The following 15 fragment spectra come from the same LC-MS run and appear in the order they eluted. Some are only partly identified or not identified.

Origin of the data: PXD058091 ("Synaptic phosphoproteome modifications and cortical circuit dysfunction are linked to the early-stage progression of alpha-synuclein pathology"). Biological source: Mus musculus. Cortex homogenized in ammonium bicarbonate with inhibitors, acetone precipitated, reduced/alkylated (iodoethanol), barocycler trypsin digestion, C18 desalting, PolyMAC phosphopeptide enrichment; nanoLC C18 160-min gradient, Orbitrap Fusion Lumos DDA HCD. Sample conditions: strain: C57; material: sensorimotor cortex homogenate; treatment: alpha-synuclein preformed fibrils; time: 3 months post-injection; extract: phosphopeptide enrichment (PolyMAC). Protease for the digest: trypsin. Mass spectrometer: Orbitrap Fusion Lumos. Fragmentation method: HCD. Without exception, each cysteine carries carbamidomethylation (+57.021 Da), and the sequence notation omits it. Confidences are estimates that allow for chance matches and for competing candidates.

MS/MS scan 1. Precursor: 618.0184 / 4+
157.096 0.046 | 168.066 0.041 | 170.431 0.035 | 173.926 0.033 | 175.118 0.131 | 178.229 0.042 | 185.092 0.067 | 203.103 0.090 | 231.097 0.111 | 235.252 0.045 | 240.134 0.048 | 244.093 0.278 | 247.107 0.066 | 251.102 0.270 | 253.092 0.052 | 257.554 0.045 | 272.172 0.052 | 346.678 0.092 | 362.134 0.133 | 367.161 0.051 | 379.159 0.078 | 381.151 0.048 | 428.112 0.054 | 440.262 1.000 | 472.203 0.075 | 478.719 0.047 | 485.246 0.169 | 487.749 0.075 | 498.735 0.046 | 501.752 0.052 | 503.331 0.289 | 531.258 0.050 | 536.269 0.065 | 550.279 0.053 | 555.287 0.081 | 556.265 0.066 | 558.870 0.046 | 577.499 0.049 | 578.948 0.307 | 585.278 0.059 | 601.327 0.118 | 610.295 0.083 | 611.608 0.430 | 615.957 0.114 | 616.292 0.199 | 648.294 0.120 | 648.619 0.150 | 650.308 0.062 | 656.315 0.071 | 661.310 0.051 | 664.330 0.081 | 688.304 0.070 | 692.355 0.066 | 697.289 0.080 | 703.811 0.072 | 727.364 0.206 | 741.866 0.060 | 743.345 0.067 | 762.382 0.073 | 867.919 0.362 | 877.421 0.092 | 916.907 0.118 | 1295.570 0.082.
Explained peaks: 440.262 is y4, 611.608 is y17(3+), 867.919 is y17-H3PO4(2+), 244.093 is b3, 727.364 is y14(2+), 485.246 is y14(3+), 175.118 is y1, 916.907 is y17(2+), 231.097 is internal-TE, 346.678 is y6(2+), 877.421 is y9, 203.103 is internal-TE-CO, 555.287 is y5, 487.749 is y10(2+), 688.304 is y19(3+), 692.355 is y6, 536.269 is y11(2+), 253.092 is internal-HD, 272.172 is y2, 381.151 is internal-GAHD
Potential peptides:
* GADYTEPDS(+79.97)PREPPGGAHDPAPR - high, 99%

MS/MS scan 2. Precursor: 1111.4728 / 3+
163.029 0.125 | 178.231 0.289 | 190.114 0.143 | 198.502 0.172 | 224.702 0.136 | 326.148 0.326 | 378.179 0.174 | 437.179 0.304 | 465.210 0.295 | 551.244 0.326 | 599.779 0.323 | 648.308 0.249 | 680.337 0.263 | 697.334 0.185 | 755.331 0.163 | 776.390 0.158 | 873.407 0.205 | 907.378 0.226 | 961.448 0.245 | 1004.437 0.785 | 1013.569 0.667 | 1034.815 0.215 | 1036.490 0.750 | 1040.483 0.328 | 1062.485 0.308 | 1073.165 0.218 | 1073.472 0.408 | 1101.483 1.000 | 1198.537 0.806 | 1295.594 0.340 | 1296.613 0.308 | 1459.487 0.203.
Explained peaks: 1101.483 is y10, 1198.537 is y11, 1004.437 is y9, 1036.490 is y19(2+), 1295.594 is y12, 326.148 is b3-H3PO4, 551.244 is y10(2+), 599.779 is y11(2+), 465.210 is y4, 680.337 is internal-PPREEA, 648.308 is y12(2+), 907.378 is y8, 378.179 is y3
Potential peptides:
* QQS(+79.97)QPTKESS(+79.97)PPREEAPPPPPPTEDSCAK - low, 45%
* QQSQPTKES(+79.97)S(+79.97)PPREEAPPPPPPTEDSCAK - very low, 10%
* QQSQPT(+79.97)KESS(+79.97)PPREEAPPPPPPTEDSCAK - very low, 10%
* QQS(+79.97)QPTKES(+79.97)SPPREEAPPPPPPTEDSCAK - very low, 10%
* something else - very low, 25%
The doubt is over which residue is modified.

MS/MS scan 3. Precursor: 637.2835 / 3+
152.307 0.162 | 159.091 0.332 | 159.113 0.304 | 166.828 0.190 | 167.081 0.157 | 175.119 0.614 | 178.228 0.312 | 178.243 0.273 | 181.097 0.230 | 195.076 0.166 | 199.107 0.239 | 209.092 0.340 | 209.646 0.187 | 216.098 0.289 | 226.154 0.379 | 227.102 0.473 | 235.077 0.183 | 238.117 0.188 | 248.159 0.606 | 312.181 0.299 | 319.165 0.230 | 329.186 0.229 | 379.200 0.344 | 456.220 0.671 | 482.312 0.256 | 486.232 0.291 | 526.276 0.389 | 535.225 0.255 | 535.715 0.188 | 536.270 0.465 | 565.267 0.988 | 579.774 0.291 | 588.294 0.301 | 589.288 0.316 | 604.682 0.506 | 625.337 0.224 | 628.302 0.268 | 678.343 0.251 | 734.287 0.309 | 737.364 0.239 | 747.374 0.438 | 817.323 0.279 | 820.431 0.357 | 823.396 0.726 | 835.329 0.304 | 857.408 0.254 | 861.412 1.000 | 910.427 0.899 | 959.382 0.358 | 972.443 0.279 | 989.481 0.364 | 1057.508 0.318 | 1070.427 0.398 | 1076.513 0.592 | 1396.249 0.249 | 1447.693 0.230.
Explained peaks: 910.427 is y7, 823.396 is y6, 456.220 is b4-H3PO4, 175.119 is y1, 536.270 is y4, 1070.427 is b9-NH3, 989.481 is b9-H3PO4, 159.091 is immonium W, 1057.508 is y8, 734.287 is b6-H2O, 835.329 is b7-H2O, 312.181 is y2, 579.774 is y9(2+), 535.225 is b9-H2O(2+), 319.165 is y5(2+), 535.715 is b9-NH3(2+)
Potential peptides:
* RTES(+79.97)PTTFSWTSHHR - fairly high, 90%
* RT(+79.97)ESPTTFSWTSHHR - very low, 10%
The doubt is over which residue is modified.

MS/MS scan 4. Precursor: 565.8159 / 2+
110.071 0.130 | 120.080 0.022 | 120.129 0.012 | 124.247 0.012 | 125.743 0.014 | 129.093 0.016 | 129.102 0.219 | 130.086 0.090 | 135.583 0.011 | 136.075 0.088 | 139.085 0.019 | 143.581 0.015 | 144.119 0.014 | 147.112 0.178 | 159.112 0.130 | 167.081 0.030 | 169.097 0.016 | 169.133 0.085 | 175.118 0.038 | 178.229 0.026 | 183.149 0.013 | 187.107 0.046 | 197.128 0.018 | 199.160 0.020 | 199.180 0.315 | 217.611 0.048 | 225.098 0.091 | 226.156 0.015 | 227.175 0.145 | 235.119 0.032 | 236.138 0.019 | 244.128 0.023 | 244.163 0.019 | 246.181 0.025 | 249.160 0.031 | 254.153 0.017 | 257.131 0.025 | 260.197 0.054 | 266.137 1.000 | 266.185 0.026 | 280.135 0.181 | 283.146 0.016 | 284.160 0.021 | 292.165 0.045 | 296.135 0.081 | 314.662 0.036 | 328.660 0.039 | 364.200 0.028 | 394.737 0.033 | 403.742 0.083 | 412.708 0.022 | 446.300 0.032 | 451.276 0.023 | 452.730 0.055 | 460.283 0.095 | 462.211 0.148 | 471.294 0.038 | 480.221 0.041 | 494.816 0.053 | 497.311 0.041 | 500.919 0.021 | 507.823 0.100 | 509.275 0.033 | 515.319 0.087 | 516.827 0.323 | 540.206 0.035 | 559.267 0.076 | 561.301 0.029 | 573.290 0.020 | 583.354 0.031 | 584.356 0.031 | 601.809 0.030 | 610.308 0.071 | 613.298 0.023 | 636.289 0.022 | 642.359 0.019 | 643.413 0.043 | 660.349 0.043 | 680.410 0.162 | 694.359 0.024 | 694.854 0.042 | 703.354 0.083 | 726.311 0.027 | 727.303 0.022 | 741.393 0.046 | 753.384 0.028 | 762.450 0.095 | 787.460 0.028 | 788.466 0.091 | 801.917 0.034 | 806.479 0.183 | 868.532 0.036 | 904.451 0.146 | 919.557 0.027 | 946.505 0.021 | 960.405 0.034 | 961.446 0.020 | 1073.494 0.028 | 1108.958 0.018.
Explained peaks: 516.827 is parent-H3PO4(2+), 199.180 is a2, 129.102 is y1-H2O, 806.479 is y7-H3PO4, 147.112 is y1, 904.451 is y7, 227.175 is b2, 460.283 is y8-H3PO4(2+), 130.086 is y1-NH3, 136.075 is immonium Y, 515.319 is y5-H3PO4, 403.742 is y7-H3PO4(2+), 452.730 is y7(2+), 741.393 is y6, 643.413 is y6-H3PO4, 509.275 is y8(2+), 787.460 is b7-H3PO4, 919.557 is y8-H3PO4, 246.181 is y2, 613.298 is y5
Potential peptides:
* LLYKTS(+79.97)VVK - low, 60%
* LLYKT(+79.97)SVVK - very low, 35%
The doubt is over which residue is modified.

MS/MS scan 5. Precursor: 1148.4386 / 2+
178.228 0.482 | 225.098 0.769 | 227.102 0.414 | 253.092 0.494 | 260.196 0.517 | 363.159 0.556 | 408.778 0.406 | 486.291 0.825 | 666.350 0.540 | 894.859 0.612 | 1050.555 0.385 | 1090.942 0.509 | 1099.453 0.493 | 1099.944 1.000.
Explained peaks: 486.291 is y4, 225.098 is b2, 260.196 is y2, 1099.453 is parent-H3PO4(2+)
Potential peptides:
* HSWHDEDDETFDES(+79.97)PELK - low, 55%
* something else - low, 45%

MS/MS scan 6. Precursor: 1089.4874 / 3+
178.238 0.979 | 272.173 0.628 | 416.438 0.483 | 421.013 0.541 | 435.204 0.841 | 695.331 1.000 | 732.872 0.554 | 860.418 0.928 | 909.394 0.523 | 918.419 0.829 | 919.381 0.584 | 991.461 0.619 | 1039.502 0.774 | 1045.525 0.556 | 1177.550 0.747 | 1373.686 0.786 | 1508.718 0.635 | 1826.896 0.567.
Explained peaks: 435.204 is y4, 918.419 is y17(2+), 1373.686 is y13, 1039.502 is b10, 1177.550 is y11, 909.394 is y17-H2O(2+)
Potential peptides:
* EKSPPDQSAVPNT(+79.97)PPST(+79.97)PVKLEEAGDGCAK - low, 40%
* EKSPPDQSAVPNT(+79.97)PPS(+79.97)TPVKLEEAGDGCAK - very low, 15%
* something else - low, 45%
The doubt is over which residue is modified.

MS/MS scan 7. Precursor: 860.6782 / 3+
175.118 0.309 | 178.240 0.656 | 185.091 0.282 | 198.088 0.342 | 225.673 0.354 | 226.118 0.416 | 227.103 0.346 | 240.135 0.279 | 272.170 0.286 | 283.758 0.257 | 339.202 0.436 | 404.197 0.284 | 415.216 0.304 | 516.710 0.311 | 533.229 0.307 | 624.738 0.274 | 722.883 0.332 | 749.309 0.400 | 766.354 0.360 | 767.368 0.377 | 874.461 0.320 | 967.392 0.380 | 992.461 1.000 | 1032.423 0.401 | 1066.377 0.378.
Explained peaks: 1032.423 is y9, 198.088 is b2-H2O, 516.710 is y9(2+), 175.118 is y1, 533.229 is y4
Potential peptides:
* QSYGES(+79.97)PQLLS(+79.97)PTPTEGDQDDR - very low, 30%
* QS(+79.97)YGESPQLLS(+79.97)PTPTEGDQDDR - very low, 5%
* QSYGESPQLLS(+79.97)PT(+79.97)PTEGDQDDR - very low, 5%
* QSYGES(+79.97)PQLLSPT(+79.97)PTEGDQDDR - very low, 5%
* something else - low, 55%
The doubt is over which residue is modified.

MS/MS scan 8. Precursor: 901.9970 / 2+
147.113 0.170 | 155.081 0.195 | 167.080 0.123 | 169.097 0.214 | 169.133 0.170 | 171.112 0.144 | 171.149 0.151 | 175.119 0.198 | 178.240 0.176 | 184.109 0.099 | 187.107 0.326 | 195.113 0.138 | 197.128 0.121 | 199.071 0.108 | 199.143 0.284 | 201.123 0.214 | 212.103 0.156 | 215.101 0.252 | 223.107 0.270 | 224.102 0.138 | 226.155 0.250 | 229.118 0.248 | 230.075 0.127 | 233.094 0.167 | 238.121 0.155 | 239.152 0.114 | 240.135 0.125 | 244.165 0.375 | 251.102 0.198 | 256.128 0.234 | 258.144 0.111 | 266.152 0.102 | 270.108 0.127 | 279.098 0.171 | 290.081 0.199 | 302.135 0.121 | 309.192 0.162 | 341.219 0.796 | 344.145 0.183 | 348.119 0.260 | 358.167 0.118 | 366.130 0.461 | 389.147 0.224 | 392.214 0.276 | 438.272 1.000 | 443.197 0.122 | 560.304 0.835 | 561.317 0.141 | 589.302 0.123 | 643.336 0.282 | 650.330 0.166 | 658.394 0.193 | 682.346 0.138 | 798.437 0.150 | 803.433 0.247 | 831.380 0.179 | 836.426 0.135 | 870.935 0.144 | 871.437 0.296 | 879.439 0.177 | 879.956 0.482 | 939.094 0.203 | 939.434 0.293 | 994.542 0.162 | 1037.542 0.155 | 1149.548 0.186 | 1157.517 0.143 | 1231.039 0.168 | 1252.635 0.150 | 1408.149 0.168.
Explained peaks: 438.272 is y4, 341.219 is y3, 244.165 is y2, 199.143 is b2, 226.155 is y2-H2O, 147.113 is y1, 171.149 is a2, 1252.635 is b11
Potential peptides:
* VVITQS(+79.97)PGKYVLPPPK - medium, 70%
* VVIT(+79.97)QSPGKYVLPPPK - very low, 15%
* something else - very low, 15%
The doubt is over which residue is modified.

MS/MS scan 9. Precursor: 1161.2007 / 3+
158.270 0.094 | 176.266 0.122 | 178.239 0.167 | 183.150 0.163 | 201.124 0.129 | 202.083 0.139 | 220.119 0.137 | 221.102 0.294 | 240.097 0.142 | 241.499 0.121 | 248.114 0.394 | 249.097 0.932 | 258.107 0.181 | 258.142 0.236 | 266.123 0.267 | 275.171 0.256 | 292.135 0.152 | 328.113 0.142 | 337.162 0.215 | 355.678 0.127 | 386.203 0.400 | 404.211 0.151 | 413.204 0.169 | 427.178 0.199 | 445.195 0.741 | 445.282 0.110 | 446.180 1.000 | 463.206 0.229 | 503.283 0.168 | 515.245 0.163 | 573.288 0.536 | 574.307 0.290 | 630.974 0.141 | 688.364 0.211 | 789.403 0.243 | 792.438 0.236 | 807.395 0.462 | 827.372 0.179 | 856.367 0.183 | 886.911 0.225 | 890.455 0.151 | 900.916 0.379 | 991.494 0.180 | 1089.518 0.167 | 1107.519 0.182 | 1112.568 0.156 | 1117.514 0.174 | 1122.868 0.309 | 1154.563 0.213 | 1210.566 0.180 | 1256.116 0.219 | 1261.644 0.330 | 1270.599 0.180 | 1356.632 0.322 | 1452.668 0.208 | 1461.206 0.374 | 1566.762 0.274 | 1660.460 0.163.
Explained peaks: 249.097 is b2-NH3, 386.203 is y3-H2O, 248.114 is b2-H2O, 1461.206 is y27(2+), 1356.632 is y12, 1566.762 is y14, 266.123 is b2, 275.171 is y2, 789.403 is y7, 258.142 is y2-NH3, 463.206 is b5-H3PO4, 1256.116 is y23(2+), 337.162 is b3, 1154.563 is y10, 688.364 is y6, 1452.668 is y13-NH3, 856.367 is b16(2+), 991.494 is y9, 413.204 is internal-PISD, 503.283 is y4, 404.211 is y3, 890.455 is y8
Potential peptides:
* QHAGS(+79.97)PPTDMRPAPTSGFPISDYTTTNAVEQK - fairly high, 90%

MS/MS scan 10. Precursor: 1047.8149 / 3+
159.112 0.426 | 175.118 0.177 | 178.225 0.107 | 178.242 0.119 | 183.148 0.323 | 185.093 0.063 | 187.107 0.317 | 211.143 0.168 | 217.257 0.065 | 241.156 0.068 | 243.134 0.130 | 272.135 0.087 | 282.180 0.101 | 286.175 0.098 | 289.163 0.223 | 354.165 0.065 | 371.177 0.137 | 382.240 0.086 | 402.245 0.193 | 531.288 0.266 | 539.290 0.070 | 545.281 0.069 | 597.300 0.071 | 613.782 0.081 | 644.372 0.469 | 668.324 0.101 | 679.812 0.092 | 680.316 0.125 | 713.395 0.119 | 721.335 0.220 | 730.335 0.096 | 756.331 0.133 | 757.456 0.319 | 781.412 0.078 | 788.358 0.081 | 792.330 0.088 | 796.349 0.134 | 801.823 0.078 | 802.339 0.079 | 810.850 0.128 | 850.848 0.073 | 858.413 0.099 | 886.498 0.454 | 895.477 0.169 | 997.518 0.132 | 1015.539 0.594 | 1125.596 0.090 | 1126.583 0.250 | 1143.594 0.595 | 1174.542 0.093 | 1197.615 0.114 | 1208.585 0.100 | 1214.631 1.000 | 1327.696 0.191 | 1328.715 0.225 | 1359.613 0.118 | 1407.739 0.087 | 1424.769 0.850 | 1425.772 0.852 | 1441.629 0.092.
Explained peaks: 1214.631 is y10, 1425.772 is y12 isotope, 1424.769 is y12, 1143.594 is y9, 1015.539 is y8, 644.372 is y5, 886.498 is y7, 159.112 is a2, 183.148 is internal-PL-CO, 757.456 is y6, 187.107 is b2, 531.288 is y4, 1126.583 is y9-NH3, 289.163 is y2, 402.245 is y3, 175.118 is y1, 211.143 is internal-PL, 371.177 is internal-CPL, 243.134 is internal-EI, 680.316 is b13-H3PO4(2+) isotope, 1197.615 is y10-NH3, 668.324 is internal-PLAQEE, 282.180 is internal-PLA, 286.175 is b3, 730.335 is b14-H3PO4(2+), 679.812 is b13-H3PO4(2+), 1125.596 is y9-H2O, 1407.739 is y12-NH3, 272.135 is y2-NH3
Potential peptides:
* SVVNS(+79.97)PHHSTQSDTCPLAQEEILEINR - very low, 35%
* SVVNSPHHSTQS(+79.97)DTCPLAQEEILEINR - very low, 25%
* SVVNSPHHS(+79.97)TQSDTCPLAQEEILEINR - very low, 20%
* SVVNSPHHST(+79.97)QSDTCPLAQEEILEINR - very low, 10%
The doubt is over which residue is modified.

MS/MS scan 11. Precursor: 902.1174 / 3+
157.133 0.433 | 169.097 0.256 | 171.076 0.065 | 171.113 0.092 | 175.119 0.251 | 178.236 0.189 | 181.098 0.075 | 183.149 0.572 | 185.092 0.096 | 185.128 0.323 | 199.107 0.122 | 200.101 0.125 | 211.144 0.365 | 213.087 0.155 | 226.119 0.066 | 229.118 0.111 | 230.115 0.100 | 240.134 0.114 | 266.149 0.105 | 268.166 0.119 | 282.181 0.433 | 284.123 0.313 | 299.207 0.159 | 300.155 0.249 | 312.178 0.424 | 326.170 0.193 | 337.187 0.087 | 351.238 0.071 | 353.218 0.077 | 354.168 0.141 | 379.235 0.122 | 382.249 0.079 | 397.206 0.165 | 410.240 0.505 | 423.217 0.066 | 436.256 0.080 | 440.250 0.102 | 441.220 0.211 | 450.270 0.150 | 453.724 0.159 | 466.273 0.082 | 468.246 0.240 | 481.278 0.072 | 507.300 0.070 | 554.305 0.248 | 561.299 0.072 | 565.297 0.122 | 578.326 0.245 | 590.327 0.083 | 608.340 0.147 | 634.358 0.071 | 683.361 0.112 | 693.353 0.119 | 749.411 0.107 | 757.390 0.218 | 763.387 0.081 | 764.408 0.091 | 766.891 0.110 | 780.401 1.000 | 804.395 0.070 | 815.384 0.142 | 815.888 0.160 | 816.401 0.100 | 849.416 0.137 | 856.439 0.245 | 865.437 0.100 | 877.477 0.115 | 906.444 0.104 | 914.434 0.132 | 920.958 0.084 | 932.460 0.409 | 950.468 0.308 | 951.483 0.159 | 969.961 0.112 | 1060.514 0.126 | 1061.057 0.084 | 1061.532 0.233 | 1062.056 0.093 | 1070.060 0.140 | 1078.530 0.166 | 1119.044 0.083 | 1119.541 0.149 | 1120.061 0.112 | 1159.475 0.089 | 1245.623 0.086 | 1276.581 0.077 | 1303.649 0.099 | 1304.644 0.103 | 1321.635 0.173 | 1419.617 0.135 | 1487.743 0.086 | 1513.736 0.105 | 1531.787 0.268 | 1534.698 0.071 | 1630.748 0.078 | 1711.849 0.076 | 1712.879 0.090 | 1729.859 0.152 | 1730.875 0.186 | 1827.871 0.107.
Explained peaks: 780.401 is y6, 410.240 is internal-PLAQ, 157.133 is a2, 282.181 is internal-APL, 312.178 is y2, 185.128 is b2, 284.123 is internal-DPA, 950.468 is y8-H3PO4, 1531.787 is y14-H3PO4, 175.119 is y1, 300.155 is b3, 554.305 is y4, 578.326 is internal-PAPLAQ, 468.246 is b5, 441.220 is y3, 326.170 is internal-LDP, 1321.635 is y12-H3PO4, 1078.530 is y9-H3PO4, 397.206 is b4, 815.888 is y14(2+) isotope, 450.270 is internal-PAPLA, 1119.541 is y20(2+) isotope, 608.340 is internal-PLAQPT, 815.384 is y14(2+), 1070.060 is y20-H3PO4(2+), 849.416 is y7-H3PO4, 1419.617 is y12, 914.434 is y16(2+), 379.235 is internal-PAPL, 565.297 is b6, 268.166 is internal-PLG, 877.477 is b9, 749.411 is b8, 1827.871 is y16, 266.149 is internal-PAP, 440.250 is a5, 865.437 is y16-H3PO4(2+), 1159.475 is y9-NH3, 1119.044 is y20(2+), 353.218 is internal-APLA
Potential peptides:
* ALDPAPLAQPTPLGSVQTS(+79.97)PELEHR - high, 98%

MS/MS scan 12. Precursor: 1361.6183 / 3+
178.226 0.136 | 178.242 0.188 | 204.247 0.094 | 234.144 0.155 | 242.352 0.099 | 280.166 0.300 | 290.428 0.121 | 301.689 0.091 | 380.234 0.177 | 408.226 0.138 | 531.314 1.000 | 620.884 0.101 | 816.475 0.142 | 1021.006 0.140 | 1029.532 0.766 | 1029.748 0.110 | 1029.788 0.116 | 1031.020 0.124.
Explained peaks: 531.314 is y5, 1029.532 is y18(2+), 234.144 is y2, 816.475 is y8, 1021.006 is y18-NH3(2+), 408.226 is b5-H3PO4
Potential peptides:
* AGS(+79.97)PLCNSNLQDSEEDVEPPSYHLFREDATLPSLSK - low, 45%
* AGSPLCNSNLQDS(+79.97)EEDVEPPSYHLFREDATLPSLSK - very low, 10%
* AGSPLCNS(+79.97)NLQDSEEDVEPPSYHLFREDATLPSLSK - very low, 5%
* something else - low, 40%
The doubt is over which residue is modified.

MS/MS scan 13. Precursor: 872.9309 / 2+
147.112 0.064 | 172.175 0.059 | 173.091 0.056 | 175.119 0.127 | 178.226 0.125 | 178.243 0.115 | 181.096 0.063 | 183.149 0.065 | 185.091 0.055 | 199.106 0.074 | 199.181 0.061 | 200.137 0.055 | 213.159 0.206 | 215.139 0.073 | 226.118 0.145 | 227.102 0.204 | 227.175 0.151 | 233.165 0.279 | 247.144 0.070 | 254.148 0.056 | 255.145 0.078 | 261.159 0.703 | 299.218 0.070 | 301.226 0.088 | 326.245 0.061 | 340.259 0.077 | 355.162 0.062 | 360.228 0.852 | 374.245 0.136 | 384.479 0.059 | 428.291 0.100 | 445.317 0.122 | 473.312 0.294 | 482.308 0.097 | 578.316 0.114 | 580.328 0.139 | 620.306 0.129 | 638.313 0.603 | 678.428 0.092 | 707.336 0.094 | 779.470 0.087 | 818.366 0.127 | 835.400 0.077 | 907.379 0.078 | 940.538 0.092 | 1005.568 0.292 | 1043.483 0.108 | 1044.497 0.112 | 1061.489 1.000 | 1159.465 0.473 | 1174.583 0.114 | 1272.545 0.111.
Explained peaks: 1061.489 is y10-H3PO4, 360.228 is b3, 261.159 is b2, 638.313 is y6, 1159.465 is y10, 473.312 is b4, 233.165 is a2, 213.159 is internal-VL, 227.102 is internal-PE, 227.175 is internal-LL, 620.306 is y6-H2O, 445.317 is a4, 1174.583 is y11-H3PO4, 1272.545 is y11, 707.336 is y7-H3PO4, 835.400 is y8-H3PO4, 199.106 is internal-PE-CO, 247.144 is internal-FV, 147.112 is y1, 355.162 is internal-PEQ, 199.181 is internal-LL-CO, 326.245 is internal-VLL
Potential peptides:
* LFVLLPEQS(+79.97)PGSYSK - fairly high, 95%

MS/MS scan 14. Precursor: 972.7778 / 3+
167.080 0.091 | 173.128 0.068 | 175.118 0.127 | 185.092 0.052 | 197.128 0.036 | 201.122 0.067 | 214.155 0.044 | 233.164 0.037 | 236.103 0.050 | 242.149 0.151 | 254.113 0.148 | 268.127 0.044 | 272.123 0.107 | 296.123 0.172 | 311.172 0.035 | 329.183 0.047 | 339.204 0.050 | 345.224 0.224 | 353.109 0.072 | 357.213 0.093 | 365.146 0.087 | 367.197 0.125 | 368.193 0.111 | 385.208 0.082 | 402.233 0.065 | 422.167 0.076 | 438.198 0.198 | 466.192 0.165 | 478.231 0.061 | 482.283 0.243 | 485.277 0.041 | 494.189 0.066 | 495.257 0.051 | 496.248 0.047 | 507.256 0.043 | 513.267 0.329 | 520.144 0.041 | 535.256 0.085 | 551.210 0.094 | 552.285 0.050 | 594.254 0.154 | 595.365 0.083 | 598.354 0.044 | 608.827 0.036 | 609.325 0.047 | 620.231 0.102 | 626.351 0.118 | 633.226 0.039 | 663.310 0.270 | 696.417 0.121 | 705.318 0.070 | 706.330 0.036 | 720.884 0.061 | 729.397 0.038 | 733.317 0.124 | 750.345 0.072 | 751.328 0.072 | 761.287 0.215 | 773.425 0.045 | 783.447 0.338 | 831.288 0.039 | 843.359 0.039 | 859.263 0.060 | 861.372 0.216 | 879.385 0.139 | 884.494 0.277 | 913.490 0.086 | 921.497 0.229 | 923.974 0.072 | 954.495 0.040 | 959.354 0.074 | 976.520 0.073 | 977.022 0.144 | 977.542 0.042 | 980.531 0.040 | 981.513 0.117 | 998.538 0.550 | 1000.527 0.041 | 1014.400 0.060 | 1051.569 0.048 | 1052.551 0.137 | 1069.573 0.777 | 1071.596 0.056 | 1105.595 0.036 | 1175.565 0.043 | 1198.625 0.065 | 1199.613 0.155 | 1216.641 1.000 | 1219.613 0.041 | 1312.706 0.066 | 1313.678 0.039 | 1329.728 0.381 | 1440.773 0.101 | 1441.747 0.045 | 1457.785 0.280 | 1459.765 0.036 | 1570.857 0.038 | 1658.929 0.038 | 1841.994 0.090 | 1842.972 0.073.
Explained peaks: 1216.641 is y11, 1069.573 is y10, 998.538 is y9, 1329.728 is y12, 783.447 is y7, 513.267 is internal-PSSIQ, 1457.785 is y13, 884.494 is y8, 482.283 is y4, 921.497 is y17(2+), 345.224 is y3, 296.123 is b3-H3PO4, 1199.613 is y11-NH3, 242.149 is internal-LQ, 254.113 is internal-PSS-H2O, 977.022 is y18-NH3(2+), 1052.551 is y10-NH3, 175.118 is y1, 696.417 is y6, 626.351 is internal-PSSIQI, 981.513 is y9-NH3, 272.123 is internal-PSS, 167.080 is internal-PS-H2O, 1841.994 is y17, 595.365 is y5, 385.208 is internal-PSSI, 976.520 is y18-H2O(2+), 173.128 is internal-SL-CO, 201.122 is internal-SL, 1312.706 is y12-NH3, 1198.625 is y11-H2O, 720.884 is y13-NH3(2+), 185.092 is internal-PS, 339.204 is internal-LQP, 1051.569 is y10-H2O, 609.325 is y11(2+) isotope, 329.183 is internal-SLQ, 214.155 is internal-LQ-CO, 980.531 is y9-H2O, 729.397 is y13(2+), 1570.857 is y14, 608.827 is y11(2+), 311.172 is internal-SLQ-H2O
Potential peptides:
* ES(+79.97)PS(+79.97)EGSLQPSSIQIFANTSTLHGIR - low, 40%
* ES(+79.97)PSEGS(+79.97)LQPSSIQIFANTSTLHGIR - low, 40%
* ESPS(+79.97)EGS(+79.97)LQPSSIQIFANTSTLHGIR - very low, 15%
The doubt is over which residue is modified.

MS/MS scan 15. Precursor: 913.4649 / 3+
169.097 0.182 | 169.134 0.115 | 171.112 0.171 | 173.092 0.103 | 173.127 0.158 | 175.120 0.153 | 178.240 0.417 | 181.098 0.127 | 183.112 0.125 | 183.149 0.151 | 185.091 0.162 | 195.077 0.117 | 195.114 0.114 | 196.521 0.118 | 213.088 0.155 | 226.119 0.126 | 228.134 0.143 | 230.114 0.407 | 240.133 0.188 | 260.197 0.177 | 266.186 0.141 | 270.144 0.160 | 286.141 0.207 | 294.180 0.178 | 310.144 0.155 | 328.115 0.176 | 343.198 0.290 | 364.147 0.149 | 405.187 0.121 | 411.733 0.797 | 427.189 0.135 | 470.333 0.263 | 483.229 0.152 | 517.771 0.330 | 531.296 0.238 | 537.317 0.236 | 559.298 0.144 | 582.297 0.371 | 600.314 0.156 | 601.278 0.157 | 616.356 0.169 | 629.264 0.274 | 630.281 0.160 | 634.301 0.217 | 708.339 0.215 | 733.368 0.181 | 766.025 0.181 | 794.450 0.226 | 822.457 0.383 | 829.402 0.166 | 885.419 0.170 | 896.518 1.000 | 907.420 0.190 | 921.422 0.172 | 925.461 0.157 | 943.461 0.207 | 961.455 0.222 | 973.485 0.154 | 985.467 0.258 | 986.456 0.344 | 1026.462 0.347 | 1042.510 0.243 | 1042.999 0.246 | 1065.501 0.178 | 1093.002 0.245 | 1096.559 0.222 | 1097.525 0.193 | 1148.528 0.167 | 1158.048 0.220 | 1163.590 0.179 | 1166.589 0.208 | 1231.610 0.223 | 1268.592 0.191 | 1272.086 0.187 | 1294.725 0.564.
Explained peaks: 896.518 is y8, 1294.725 is y12, 230.114 is b2, 582.297 is b5-H2O, 343.198 is b3, 470.333 is y4, 794.450 is y15(2+), 1096.559 is y21-H2O(2+), 286.141 is internal-PTS, 294.180 is internal-PPV, 260.197 is y2, 600.314 is b5, 213.088 is b2-NH3
Potential peptides:
* TQLWASEPGT(+79.97)PPVPTSLPSQNPILK - medium, 70%
* TQLWAS(+79.97)EPGTPPVPTSLPSQNPILK - very low, 20%
The doubt is over which residue is modified.